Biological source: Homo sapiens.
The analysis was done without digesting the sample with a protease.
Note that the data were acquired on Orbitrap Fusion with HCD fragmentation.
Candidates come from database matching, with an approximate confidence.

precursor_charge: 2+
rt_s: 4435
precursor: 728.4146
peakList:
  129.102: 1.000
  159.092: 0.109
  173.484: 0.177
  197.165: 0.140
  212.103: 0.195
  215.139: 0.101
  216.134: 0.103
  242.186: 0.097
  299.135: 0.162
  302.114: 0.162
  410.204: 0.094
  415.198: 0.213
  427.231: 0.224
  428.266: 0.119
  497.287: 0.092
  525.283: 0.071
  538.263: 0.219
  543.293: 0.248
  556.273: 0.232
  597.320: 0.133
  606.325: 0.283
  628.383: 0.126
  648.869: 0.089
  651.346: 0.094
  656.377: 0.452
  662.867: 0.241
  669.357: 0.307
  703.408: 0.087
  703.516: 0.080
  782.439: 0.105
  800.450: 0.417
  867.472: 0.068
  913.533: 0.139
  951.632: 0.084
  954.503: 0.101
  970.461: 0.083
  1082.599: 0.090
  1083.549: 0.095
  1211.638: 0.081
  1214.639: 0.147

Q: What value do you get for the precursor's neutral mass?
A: Multiplying (m/z − 1.00728) by 2 gives a neutral mass of 1454.815 Da.

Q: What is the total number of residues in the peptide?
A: The peptide has 12 residues.

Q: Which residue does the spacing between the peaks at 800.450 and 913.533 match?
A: For a gap of 113.083, the match is leucine or isoleucine (L/I), with residue mass 113.084.

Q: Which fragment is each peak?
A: 800.450 is y7, 913.533 is y8 +I, 1214.639 is y10 +WD, 242.186 is b2 +KL, 428.266 is b3 +W, 543.293 is b4 +D, 656.377 is b5 +I, 867.472 is b7 +PN, 954.503 is b8 +S, 1082.599 is b9 +K, 1211.638 is b10 +E, 606.325 is b10++, 662.867 is b11++ +I, 782.439 is y7-H2O, 525.283 is b4-H2O, 597.320 is b10-H2O++, 628.383 is a5, 212.103 is PN internal, 216.134 is SK internal, 299.135 is PNS internal, 302.114 is WD internal, 415.198 is LWD internal, 427.231 is PNSK internal, 556.273 is PNSKE internal, 669.357 is PNSKEI internal, 159.092 is imm(W)

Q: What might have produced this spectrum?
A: KLWDIPNSKEIL, near certain, 99%

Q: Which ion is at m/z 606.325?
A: The peak at m/z 606.325 belongs to b10++, i.e. the first 10 residues (KLWDIPNSKE), charge 2+.

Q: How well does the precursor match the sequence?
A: Calculation gives m/z 728.4139, hence an error of +0.9 ppm.